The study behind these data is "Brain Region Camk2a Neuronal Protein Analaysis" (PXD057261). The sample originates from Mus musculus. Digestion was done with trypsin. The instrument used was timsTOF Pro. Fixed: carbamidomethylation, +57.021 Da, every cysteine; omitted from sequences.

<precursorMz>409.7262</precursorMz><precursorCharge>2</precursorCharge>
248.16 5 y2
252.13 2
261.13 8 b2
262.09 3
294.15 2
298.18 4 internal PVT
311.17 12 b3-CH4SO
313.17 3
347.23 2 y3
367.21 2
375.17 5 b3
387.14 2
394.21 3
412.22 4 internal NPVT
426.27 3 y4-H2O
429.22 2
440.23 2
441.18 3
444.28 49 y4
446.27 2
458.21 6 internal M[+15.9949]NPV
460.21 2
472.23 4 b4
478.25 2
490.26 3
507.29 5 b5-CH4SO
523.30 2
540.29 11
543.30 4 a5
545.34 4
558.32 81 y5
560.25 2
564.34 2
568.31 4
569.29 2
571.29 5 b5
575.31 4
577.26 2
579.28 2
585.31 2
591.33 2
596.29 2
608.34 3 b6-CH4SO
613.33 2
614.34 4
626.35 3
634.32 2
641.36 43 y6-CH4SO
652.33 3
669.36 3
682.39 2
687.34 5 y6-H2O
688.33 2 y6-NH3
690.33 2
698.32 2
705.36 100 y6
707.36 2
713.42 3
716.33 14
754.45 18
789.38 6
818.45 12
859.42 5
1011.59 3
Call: LM[+15.9949]NPVTK
ID confidence: near certain
Competing matches: none
Mods: oxidation on M2
Calculated monoisotopic mass: 817.4368 Da
Order taken from the database: T6-K7